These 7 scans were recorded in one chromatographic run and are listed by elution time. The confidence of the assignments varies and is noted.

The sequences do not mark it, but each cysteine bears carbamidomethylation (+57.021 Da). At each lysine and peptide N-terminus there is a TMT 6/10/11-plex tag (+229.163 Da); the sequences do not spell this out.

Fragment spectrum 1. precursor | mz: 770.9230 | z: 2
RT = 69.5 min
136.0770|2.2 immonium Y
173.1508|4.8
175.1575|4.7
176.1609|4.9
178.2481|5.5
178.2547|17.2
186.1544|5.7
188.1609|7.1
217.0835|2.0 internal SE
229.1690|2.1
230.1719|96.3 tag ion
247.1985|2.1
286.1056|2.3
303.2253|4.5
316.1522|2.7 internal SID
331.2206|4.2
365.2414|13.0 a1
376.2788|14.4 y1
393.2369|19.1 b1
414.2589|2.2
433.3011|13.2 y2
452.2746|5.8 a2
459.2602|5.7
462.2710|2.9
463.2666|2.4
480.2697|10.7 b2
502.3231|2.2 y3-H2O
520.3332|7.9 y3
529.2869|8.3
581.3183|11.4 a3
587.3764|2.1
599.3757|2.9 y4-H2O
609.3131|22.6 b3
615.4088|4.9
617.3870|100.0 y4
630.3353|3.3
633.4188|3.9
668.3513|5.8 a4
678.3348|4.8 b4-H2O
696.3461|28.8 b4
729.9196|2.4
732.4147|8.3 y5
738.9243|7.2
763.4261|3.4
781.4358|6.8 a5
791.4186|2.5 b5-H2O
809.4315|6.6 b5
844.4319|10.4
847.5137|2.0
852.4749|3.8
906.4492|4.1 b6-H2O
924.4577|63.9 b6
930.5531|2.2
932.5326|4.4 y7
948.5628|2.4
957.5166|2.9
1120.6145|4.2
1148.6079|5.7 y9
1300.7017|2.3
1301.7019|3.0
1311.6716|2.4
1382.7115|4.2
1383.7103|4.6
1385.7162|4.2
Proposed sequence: YSESIDPSGK
Assignment confidence: 99%
Lower-ranked matches: none found
Error: +8.3 ppm

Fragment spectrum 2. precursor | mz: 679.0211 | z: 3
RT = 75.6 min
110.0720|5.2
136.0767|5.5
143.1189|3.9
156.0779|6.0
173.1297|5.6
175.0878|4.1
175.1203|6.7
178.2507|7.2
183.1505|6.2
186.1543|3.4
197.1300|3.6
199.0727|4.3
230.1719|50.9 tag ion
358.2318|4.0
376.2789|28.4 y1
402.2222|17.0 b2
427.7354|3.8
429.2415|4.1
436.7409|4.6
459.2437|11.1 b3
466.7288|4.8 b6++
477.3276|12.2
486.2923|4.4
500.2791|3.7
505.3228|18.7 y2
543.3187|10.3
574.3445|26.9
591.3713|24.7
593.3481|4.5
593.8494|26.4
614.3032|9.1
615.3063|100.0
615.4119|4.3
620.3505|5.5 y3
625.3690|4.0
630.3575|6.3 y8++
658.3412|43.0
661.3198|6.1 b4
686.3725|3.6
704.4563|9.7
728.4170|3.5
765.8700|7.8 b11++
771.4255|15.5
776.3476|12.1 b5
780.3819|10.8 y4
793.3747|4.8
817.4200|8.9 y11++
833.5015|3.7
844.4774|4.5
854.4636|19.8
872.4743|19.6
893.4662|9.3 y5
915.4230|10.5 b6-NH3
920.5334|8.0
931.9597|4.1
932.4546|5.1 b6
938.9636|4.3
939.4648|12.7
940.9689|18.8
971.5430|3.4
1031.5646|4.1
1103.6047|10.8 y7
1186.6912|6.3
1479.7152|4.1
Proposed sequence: GDGW(+15.99)DRPILCDEK
Assignment confidence: 90%
Lower-ranked matches: none found
Error: +8.3 ppm

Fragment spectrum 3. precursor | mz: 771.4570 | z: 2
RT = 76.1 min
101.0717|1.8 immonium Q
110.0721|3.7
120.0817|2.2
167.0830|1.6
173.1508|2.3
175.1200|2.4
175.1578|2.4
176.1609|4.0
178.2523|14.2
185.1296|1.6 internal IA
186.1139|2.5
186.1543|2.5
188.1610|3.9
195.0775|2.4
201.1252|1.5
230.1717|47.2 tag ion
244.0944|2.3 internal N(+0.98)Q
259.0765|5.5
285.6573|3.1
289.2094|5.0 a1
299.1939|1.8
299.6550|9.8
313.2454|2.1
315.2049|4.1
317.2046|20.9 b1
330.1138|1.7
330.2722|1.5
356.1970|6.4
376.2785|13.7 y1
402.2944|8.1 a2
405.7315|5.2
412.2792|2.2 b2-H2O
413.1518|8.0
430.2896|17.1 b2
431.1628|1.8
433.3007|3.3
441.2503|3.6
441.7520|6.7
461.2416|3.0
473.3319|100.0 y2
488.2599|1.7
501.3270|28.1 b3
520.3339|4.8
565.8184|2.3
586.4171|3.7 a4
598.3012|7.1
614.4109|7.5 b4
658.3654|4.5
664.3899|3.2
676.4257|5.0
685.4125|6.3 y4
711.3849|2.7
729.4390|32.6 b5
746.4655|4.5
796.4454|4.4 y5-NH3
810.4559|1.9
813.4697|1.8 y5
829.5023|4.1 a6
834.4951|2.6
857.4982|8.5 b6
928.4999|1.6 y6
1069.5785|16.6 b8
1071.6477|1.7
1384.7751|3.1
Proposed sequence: SIAIN(+0.98)QPDPK
Assignment confidence: 99%
Lower-ranked matches: none found
Error: +8.3 ppm

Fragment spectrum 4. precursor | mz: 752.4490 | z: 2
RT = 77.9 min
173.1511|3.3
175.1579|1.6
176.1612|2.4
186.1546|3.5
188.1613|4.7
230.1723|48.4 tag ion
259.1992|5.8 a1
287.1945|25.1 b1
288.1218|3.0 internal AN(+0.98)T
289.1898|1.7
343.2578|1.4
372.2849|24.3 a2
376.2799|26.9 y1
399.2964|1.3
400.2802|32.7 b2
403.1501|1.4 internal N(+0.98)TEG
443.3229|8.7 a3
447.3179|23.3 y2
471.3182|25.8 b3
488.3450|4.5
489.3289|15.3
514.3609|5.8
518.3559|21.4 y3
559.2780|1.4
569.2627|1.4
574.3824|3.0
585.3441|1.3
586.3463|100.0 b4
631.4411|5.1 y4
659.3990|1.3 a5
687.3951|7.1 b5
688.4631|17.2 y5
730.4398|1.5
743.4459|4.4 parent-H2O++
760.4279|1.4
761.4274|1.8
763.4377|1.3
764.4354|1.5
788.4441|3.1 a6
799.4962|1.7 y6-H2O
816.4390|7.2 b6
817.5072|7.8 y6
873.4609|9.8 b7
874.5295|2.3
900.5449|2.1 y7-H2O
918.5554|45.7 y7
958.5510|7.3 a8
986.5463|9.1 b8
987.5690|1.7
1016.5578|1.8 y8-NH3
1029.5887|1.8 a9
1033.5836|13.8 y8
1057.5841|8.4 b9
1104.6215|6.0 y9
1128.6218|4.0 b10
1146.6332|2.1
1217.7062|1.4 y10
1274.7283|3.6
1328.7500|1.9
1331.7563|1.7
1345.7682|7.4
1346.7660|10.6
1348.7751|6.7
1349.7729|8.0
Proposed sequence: GLAN(+0.98)TEGLAAK
Assignment confidence: 99%
Lower-ranked matches: none found
Error: +8.3 ppm

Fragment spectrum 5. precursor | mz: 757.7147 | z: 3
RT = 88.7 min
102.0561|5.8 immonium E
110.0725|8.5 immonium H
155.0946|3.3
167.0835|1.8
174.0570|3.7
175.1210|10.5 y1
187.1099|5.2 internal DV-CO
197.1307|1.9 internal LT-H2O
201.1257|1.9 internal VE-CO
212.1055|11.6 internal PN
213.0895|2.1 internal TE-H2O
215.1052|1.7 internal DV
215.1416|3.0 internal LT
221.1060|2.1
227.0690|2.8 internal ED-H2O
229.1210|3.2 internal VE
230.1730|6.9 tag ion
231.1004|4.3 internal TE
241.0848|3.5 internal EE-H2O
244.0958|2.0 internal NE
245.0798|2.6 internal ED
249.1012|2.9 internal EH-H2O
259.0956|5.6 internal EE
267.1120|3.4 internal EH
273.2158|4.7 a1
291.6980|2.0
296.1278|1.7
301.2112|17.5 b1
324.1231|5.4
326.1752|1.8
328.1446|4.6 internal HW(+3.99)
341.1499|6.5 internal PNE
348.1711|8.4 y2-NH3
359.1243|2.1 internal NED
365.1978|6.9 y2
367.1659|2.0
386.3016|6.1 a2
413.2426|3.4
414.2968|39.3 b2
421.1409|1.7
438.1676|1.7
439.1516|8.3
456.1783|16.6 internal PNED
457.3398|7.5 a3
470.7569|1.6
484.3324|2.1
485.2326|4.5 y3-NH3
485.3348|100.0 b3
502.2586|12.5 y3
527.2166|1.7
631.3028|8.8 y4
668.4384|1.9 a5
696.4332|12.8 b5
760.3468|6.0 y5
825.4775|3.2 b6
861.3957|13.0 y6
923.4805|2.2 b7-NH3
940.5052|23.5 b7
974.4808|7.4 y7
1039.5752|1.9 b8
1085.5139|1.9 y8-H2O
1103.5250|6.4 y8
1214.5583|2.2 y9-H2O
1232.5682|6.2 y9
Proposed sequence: ALAPNEDVEELTEEHW(+3.99)R
Assignment confidence: 90%
Lower-ranked matches: none found
Error: +9.0 ppm

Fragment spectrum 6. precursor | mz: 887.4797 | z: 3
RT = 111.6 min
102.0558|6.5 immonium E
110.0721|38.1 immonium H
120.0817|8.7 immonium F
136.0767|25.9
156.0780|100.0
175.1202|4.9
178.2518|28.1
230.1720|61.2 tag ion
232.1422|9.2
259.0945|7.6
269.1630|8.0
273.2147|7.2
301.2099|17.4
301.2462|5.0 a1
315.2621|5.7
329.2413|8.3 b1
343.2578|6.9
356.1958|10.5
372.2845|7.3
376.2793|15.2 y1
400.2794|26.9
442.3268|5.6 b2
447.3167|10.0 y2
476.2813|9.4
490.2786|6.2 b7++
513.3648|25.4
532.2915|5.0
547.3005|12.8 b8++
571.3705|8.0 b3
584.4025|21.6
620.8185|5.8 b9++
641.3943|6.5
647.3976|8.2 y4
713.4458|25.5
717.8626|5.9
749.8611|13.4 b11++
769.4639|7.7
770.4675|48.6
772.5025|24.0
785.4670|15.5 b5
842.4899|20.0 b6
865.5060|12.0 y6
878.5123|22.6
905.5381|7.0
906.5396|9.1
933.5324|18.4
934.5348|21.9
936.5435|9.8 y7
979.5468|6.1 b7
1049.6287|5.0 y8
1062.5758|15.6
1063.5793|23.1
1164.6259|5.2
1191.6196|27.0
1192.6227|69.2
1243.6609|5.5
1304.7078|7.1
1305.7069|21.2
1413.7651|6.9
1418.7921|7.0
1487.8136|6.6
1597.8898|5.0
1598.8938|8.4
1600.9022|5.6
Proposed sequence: VIEVDGHNM(+15.99)EELLAAFAEAK
Assignment confidence: 99%
Lower-ranked matches: none found
Error: +9.0 ppm

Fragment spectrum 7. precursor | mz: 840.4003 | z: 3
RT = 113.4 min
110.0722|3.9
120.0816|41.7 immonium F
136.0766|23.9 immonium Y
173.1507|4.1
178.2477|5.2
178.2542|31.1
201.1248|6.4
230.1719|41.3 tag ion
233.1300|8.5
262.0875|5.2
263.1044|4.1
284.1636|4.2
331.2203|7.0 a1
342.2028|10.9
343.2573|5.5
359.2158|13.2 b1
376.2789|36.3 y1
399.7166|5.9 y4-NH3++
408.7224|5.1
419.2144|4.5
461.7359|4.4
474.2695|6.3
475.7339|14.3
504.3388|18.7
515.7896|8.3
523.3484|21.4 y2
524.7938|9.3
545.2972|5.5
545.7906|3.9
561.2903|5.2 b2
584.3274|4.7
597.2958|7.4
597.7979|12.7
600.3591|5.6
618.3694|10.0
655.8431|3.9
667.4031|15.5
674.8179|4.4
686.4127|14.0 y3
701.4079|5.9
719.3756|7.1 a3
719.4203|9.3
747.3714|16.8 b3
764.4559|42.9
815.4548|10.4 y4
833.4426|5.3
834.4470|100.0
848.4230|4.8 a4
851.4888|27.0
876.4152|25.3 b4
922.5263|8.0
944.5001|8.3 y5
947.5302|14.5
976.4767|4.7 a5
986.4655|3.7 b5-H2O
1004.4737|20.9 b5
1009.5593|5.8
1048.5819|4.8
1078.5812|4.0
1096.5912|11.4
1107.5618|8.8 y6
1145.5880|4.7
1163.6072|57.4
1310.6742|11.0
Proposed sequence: EW(+15.99)WEQM(+15.99)NFYEEYFK
Assignment confidence: 35%
Lower-ranked matches: EWW(+15.99)EQM(+15.99)NFYEEYFK - 35%
The site of the modification is ambiguous.

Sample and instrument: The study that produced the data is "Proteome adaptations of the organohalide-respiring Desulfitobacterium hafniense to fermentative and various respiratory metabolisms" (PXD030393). The sample is from Desulfitobacterium hafniense DCB-2. Experimental condition: strain: DCB-2; material: cells; extract: OFF-Gel peptide fraction; fraction: 01. Proteolysis: trypsin. Note that the data were acquired on Orbitrap Fusion Lumos with HCD fragmentation.